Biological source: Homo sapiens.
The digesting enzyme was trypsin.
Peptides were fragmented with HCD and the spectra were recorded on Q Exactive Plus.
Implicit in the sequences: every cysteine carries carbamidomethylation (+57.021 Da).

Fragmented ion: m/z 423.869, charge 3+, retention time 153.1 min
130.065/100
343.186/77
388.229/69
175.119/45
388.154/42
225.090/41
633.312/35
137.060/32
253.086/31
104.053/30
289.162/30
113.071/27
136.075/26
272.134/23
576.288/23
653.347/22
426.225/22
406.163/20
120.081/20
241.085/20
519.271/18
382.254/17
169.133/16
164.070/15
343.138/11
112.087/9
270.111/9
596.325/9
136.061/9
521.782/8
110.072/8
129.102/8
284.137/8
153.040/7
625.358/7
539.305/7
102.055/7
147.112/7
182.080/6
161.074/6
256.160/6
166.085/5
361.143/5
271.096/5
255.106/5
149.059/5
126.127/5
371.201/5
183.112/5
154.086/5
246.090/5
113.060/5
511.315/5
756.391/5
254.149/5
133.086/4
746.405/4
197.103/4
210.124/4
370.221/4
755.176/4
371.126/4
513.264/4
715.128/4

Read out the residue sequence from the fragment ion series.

Neutral precursor mass: 1268.585 Da, from m/z 423.869 at charge 3+.

Beginning at water plus a proton (19.018), read the y ions from the C-terminus:
y1 175.119: +156.101 = R
y2 289.162: +114.043 = N
y3 388.229: +99.067 = V
y4 519.271: +131.042 = M
y5 576.288: +57.017 = G
y6 633.312: +57.024 = G
y7 746.405: +113.093 = L/I
What is left from the last y ion to MH+: 523.19 = a gap of unknown composition

Result: [523.19]LGGMVNR, incomplete where a mass is shown. Read L as L or I.

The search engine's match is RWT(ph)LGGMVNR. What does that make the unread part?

RWT(ph) weighs 523.194, for the gap of 523.19.
Peptide mass: 1268.585 Da (calculated).

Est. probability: 99%
Explained peaks: {"y1+": 175.119, "y2+": 289.162, "y3+": 388.229, "y4+": 519.271, "y5+": 576.288, "y6+": 633.312, "y7+": 746.405, "b2+": 343.186, "y2-NH3+": 272.134, "y3-H2O+": 370.221, "y3-NH3+": 371.201, "b3-H3PO4+": 426.225, "b4-H3PO4+": 539.305, "b5-H3PO4+": 596.325, "b6-H3PO4+": 653.347, "int(GGM)": 246.090, "imm. M": 104.053, "imm. R-NH3": 112.087}